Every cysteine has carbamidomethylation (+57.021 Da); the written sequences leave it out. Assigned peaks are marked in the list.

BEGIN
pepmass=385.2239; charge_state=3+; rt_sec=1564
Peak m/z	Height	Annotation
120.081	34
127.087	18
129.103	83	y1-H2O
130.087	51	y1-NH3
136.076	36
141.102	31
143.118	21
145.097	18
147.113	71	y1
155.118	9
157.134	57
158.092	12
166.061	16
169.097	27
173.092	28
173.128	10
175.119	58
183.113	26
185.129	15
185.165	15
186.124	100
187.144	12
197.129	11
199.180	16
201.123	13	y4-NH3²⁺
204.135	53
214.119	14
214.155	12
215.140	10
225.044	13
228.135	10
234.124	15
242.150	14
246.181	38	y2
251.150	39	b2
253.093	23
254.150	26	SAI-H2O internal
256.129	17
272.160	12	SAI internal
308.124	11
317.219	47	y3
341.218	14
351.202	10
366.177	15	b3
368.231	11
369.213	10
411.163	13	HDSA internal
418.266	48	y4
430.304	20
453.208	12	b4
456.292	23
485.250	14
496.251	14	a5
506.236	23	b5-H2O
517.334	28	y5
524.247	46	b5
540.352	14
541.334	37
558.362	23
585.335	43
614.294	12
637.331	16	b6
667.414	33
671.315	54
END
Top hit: IHDSAIVTAVK
Confidence in the match: 99%
Theoretical neutral mass: 1152.6503 Da | Precursor mass error: -0.3 ppm | Explained intensity: 36% | Backbone bonds with an ion: 9 of 10 | Order not fixed by the main ion series: I1-H2

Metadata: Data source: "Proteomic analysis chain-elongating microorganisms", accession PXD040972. Cell pellets lysed by bead beating in TEAB/NaDOC/B-PER, TCA precipitation, reduction, alkylation, trypsin digestion, HLB SPE; nanoLC C18 (EASY-nLC 1200) with Q Exactive Plus Orbitrap, DDA top 10, label-free quantification. Sample conditions: organism: Clostridium kluyveri-dominated enrichment culture; material: cell pellet; medium: mineral medium. Digest: trypsin. Acquired with HCD fragmentation.